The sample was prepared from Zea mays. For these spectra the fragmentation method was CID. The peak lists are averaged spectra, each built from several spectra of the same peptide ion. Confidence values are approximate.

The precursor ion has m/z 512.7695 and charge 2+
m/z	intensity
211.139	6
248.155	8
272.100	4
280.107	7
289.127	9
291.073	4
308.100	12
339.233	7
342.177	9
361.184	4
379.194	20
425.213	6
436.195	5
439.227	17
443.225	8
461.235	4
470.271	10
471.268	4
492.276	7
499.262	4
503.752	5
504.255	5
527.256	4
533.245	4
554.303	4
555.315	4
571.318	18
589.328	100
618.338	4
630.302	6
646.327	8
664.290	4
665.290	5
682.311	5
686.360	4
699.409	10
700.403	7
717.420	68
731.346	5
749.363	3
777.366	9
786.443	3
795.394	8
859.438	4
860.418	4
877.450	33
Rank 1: FC(cam)KPIMTK
Reliability: 0.99
Modifications: carbamidomethylation on C2; Molecular formula: C46H77N11O11S2; Monoisotopic mass: 1023.5245 Da; Matched intensity: 85%
Ion assignments:
589.328 → y5+
717.420 → y6+
877.450 → y7+
379.194 → y3+
571.318 → y5-H2O+
439.227 → y7++
308.100 → b2+
699.409 → y6-H2O+
470.271 → internal KPIM
342.177 → internal PIM
289.127 → internal C(cam)K
777.366 → b6+
443.225 → internal PIMT
646.327 → b5+
248.155 → y2+
492.276 → y4+
700.403 → y6-H2O+ isotope
339.233 → internal KPI
280.107 → a2+
211.139 → internal PI
504.255 → parent-H2O++ isotope
503.752 → parent-H2O++
436.195 → b3+
533.245 → b4+
499.262 → internal C(cam)KPI
859.438 → y7-H2O+
361.184 → y3-H2O+
471.268 → internal KPIM isotope
618.338 → a5+
749.363 → a6+